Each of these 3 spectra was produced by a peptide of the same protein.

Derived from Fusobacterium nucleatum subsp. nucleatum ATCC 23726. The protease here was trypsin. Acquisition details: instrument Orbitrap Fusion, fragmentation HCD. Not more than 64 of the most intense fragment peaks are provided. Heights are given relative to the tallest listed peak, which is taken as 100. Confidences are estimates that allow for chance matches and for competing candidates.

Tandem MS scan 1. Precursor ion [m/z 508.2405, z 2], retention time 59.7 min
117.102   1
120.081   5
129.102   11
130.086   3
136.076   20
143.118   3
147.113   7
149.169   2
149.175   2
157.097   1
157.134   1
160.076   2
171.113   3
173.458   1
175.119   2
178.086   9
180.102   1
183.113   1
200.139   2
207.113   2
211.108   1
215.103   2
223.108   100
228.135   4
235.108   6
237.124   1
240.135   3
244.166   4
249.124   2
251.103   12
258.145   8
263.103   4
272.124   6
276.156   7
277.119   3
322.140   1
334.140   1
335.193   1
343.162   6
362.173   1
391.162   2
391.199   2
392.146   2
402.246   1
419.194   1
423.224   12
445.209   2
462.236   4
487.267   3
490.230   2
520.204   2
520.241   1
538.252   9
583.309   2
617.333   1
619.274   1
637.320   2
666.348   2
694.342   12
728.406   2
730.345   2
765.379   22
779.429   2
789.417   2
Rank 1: SYAGVDFEK
Assignment confidence: very strong, 99%
Competing matches: none in contention
Peak annotations:
147.113	y1
276.156	y2
423.224	y3
538.252	y4
637.320	y5
694.342	y6
765.379	y7
251.103	b2
322.140	b3
129.102	y1-H2O
130.086	y1-NH3
258.145	y2-H2O
520.241	y4-H2O
223.108	a2
157.097	internal GV
207.113	internal YA-CO
215.103	internal VD
228.135	internal AGV
235.108	internal YA
249.124	internal FE-CO
263.103	internal DF
272.124	internal GVD
277.119	internal FE
343.162	internal AGVD
362.173	internal VDF
391.199	internal YAGV
392.146	internal DFE
419.194	internal GVDF
120.081	imm. F
136.076	imm. Y

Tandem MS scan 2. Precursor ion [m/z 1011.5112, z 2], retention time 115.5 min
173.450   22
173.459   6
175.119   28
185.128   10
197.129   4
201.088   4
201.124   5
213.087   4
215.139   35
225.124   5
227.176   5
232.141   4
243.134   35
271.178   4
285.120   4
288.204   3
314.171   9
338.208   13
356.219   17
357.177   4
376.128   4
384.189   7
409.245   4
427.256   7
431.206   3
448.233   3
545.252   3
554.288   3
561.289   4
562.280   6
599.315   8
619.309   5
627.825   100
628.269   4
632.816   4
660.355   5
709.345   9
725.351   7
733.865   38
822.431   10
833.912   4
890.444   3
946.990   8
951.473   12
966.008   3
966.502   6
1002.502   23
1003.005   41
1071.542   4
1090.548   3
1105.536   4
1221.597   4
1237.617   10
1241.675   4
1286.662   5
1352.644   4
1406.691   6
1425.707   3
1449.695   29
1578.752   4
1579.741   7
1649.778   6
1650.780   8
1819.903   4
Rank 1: EILAEPDFREIFNC[Carbamidomethyl]IR
Assignment confidence: very strong, 99%
Competing matches: none in contention
Peak annotations:
175.119	y1
288.204	y2
448.233	y3
562.280	y4
709.345	y5
822.431	y6
951.473	y7
554.288	y8++
627.825	y9++
733.865	y11++
833.912	y13++
890.444	y14++
946.990	y15++
243.134	b2
356.219	b3
427.256	b4
1071.542	b9
271.178	y2-NH3
431.206	y3-NH3
545.252	y4-NH3
1090.548	y8-NH3
1237.617	y9-NH3
619.309	y9-NH3++
1352.644	y10-NH3
1449.695	y11-NH3
725.351	y11-NH3++
1578.752	y12-NH3
1649.778	y13-NH3
225.124	b2-H2O
338.208	b3-H2O
409.245	b4-H2O
215.139	a2
1002.502	prec-H2O++
1003.005	prec-NH3++
185.128	internal LA
201.088	internal AE
213.087	internal PD
227.176	internal IL
314.171	internal LAE
1650.780	y13-NH3 iso1

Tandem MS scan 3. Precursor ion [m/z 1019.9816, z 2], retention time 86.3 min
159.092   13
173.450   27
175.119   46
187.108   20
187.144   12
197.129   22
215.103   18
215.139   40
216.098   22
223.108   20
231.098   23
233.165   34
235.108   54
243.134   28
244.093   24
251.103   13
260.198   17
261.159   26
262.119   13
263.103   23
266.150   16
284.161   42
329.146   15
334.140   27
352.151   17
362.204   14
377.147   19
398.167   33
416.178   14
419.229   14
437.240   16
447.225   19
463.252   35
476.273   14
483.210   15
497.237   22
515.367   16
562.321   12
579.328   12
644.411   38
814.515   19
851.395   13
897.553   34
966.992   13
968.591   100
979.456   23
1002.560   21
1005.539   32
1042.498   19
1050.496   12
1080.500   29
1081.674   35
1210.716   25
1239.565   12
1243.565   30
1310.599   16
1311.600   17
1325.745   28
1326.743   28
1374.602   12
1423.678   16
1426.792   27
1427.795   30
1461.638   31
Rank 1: ITSYISMYTGAC[Carbamidomethyl]EVTTNK
Assignment confidence: very strong, 99%
Competing matches: none in contention
Peak annotations:
261.159	y2
362.204	y3
463.252	y4
562.321	y5
851.395	y7
979.456	y9
1080.500	y10
1243.565	y11
1374.602	y12
1461.638	y13
215.139	b2
197.129	b2-H2O
284.161	b3-H2O
447.225	b4-H2O
1042.498	b9-H2O
187.144	a2
334.140	internal TSY-H2O
352.151	internal TSY
Probably mixed in: DVNSVVLATSTTEEDSELK [z=2] - b2 215.103, y2 260.198, b3 329.146, b4 416.178, y4 476.273, y11 1239.565, y12 1310.599, y13 1423.678

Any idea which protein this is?
Putative iron-sulfur cluster-binding protein (HMPREF0397_1653, D5REL8).

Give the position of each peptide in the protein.
SYAGVDFEK (37-45), ITSYISMYTGACEVTTNK (262-279), EILAEPDFREIFNCIR (301-316).

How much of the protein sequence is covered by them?
43 of 719 residues, which is 6%.